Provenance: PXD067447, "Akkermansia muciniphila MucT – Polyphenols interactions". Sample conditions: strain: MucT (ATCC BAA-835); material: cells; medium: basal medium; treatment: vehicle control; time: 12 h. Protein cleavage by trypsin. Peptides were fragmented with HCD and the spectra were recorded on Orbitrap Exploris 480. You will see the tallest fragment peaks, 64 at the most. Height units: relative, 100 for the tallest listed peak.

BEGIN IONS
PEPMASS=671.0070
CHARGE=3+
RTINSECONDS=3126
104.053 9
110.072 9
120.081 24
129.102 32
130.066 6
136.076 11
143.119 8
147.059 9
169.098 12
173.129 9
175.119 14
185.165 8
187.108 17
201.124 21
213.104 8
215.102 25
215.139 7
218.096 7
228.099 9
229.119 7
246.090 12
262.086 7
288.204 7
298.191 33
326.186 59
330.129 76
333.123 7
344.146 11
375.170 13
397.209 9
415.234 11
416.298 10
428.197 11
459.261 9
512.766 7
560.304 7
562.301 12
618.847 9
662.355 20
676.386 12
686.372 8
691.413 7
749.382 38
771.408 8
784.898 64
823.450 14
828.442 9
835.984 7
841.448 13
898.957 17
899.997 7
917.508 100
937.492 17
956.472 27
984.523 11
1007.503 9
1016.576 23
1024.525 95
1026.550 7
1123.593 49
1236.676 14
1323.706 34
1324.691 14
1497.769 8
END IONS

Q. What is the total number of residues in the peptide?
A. 17 amino acid residues.

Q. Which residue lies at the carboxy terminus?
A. R, that is, arginine.

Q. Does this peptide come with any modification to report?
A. Yes, specifically propionamide on C6.

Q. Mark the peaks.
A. 104.053 -> imm. M; 120.081 -> imm. F; 173.129 -> int. SL-CO; 175.119 -> y1; 187.108 -> a2; 201.124 -> int. SL; 215.102 -> b2; 218.096 -> int. AC(pam)-CO; 229.119 -> int. DI; 246.090 -> int. AC(pam); 262.086 -> int. C(pam)S; 288.204 -> y2; 330.129 -> b3; 333.123 -> int. AC(pam)S; 344.146 -> int. DDI; 375.170 -> int. C(pam)SL; 416.298 -> y3; 512.766 -> y8^2+; 562.301 -> y9^2+; 618.847 -> y10^2+; 662.355 -> y11^2+; 676.386 -> y5; 749.382 -> y12^2+; 784.898 -> y13^2+; 823.450 -> y6; 841.448 -> y14^2+; 898.957 -> y15^2+; 937.492 -> y7; 956.472 -> y16^2+; 1007.503 -> y8-NH3; 1024.525 -> y8; 1123.593 -> y9; 1236.676 -> y10; 1323.706 -> y11; 1497.769 -> y12

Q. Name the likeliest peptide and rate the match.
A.
1. VDDIAC(pam)SLVSNFMEKLR | 0.90

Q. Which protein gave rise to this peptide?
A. Formate acetyltransferase (Amuc_1543, B2ULH7), residues 575 to 591.

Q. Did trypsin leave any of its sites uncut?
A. Cleavage did not occur after K15; the total is 1.

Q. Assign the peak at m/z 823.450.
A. m/z 823.450 corresponds to y6, i.e. the last 6 residues (FMEKLR), charge 1+.